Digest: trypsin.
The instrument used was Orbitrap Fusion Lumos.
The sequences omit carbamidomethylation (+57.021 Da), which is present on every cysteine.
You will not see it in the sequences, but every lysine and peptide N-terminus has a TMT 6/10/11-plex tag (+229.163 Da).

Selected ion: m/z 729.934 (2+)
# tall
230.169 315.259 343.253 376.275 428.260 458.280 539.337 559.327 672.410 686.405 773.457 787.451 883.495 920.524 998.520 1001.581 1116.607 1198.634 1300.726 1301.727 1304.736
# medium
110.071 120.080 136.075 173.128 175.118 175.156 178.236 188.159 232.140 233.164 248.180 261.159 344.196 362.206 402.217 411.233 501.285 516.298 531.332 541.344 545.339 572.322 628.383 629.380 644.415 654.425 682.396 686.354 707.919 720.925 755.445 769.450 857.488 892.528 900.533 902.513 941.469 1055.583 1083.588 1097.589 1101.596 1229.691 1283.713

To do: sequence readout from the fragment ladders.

With a charge of 2+, the precursor at m/z 729.934 amounts to 1457.853 Da as a neutral molecule.

Reading the y ions from the C-terminus, with water plus a proton (19.018) as the start:
y1 376.275: +357.257 = K(+229.16)
y2 539.337: +163.062 = Y
y3 686.405: +147.068 = F
y4 787.451: +101.046 = T
y5 900.533: +113.082 = L/I
y6 1001.581: +101.048 = T
y7 1116.607: +115.026 = D
What remains between the final y ion and the whole peptide (MH+)? 342.25 = L/I with the terminal +229.16

The b series is read from the N-terminus and starts from a proton (1.007):
b1 343.253: +342.246 = L/I with the terminal +229.16
b2 458.280: +115.027 = D
b3 559.327: +101.047 = T
b4 672.410: +113.083 = L/I
b5 773.457: +101.047 = T
b6 920.524: +147.067 = F
b7 1083.588: +163.064 = Y
The gap from the last b ion to the whole peptide (MH+, less water) is 357.26, which corresponds to K(+229.16)

The peptide comes out as LDTITFYK, calculated mass 1457.854 Da. These steps cannot tell L from I.

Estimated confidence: secure
Ion assignments: [(230.169, "whole tag"), (458.280, "b2"), (787.451, "y4"), (376.275, "y1"), (559.327, "b3"), (539.337, "y2"), (1001.581, "y6"), (672.410, "b4"), (1116.607, "y7"), (773.457, "b5"), (686.405, "y3"), (343.253, "b1"), (920.524, "b6"), (315.259, "a1"), (120.080, "imm(F)"), (900.533, "y5"), (755.445, "b5-H2O"), (902.513, "b6-H2O"), (1083.588, "b7"), (644.415, "a4"), (720.925, "p-H2O 2+"), (344.196, "internal ITF-H2O"), (362.206, "internal ITF"), (892.528, "a6"), (531.332, "a3"), (136.075, "imm(Y)")]